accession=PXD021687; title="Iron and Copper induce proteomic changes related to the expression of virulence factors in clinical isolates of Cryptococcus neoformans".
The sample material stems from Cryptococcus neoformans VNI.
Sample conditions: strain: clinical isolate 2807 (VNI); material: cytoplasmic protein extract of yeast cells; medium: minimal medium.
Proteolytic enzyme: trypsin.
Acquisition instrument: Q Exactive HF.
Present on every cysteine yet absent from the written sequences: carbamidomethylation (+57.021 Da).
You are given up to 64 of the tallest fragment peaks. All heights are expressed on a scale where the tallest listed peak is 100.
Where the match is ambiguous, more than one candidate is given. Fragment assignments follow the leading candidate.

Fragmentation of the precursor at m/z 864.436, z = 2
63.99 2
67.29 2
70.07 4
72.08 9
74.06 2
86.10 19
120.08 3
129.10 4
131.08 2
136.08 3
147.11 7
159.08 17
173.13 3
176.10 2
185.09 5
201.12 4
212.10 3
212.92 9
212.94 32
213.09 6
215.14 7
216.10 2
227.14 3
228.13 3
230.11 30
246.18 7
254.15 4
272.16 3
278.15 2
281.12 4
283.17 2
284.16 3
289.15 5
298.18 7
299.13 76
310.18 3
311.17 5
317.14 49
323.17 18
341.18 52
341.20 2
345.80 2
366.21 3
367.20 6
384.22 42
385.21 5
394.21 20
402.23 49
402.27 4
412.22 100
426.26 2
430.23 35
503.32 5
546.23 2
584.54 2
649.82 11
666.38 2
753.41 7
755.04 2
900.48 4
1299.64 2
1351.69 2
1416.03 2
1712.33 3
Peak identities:
147.11,y1
246.18,y2
402.27,y4
503.32,y5
666.38,y6
753.41,y7
900.48,y8
649.82,y11^2
159.08,b2
230.11,b3
317.14,b4
430.23,b5
129.10,y1-H2O
212.10,b3-H2O
299.13,b4-H2O
412.22,b5-H2O
74.06,a1
131.08,a2
289.15,a4
402.23,a5
173.13,int. SI-CO
185.09,int. PD-CO
201.12,int. SI
213.09,int. PD
216.10,int. GAS
254.15,int. ASI-H2O
272.16,int. ASI
298.18,int. SIP
546.23,int. PDWF
70.07,P immonium
72.08,V immonium
86.10,L/I immonium
120.08,F immonium
136.08,Y immonium
Potential peptides:
* TGASIPDWFSYTGVVK, 99%
Matched intensity: 67% | Cleavages seen: 11 of 15 | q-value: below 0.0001 | From protein: Sulfate adenylyltransferase (MET3, Q8TG24) | Protein positions: 375-390 | Precursor neutral mass: 1726.857 Da | Order not fixed by the main ion series: T1-G2, P6-W8, G13-V14